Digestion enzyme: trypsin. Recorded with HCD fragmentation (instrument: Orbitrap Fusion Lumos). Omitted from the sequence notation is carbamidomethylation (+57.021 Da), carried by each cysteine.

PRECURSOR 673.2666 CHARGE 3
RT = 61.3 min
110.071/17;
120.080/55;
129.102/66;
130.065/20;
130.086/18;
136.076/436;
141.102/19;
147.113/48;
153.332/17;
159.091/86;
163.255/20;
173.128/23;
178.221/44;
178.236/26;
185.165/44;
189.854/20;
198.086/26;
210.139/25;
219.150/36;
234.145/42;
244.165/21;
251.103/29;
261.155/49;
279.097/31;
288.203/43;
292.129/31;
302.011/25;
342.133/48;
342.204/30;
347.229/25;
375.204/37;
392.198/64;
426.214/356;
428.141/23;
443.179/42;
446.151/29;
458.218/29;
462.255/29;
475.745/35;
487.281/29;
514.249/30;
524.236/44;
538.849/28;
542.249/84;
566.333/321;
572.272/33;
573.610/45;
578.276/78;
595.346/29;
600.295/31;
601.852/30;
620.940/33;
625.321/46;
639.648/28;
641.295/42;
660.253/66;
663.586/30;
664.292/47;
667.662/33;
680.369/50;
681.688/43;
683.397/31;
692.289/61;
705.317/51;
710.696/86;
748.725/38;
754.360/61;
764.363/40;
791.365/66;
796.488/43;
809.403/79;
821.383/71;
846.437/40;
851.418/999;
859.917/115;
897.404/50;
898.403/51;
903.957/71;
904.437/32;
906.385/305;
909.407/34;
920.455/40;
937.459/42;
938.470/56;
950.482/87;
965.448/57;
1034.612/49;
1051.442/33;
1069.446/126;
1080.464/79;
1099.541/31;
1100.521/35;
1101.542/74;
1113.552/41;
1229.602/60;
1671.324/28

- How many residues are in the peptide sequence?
  Residues: 17.

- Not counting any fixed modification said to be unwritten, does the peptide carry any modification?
  No, nothing to report.

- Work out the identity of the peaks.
  136.08: imm Y
159.09: imm W
1080.46: y9
578.28: y4
821.38: y6
129.10: y1-H2O
392.20: y3
965.45: y8
261.16: y2
147.11: y1
764.36: y5
279.10: b2
251.10: a2
130.09: y1-NH3

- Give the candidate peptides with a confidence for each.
  YDGNCAEQDGSGWWMNK
Confidence in the match: 99%
Further peaks fit a co-eluting peptide: FVQSDDVDYVPEDTVYK (3+, m/z 673.65): b3 375.20, y5 625.32, b6 692.29, y6 754.36, b7 791.37, y7 851.42, b8 906.39, y8 950.48, b9 1069.45, y9 1113.55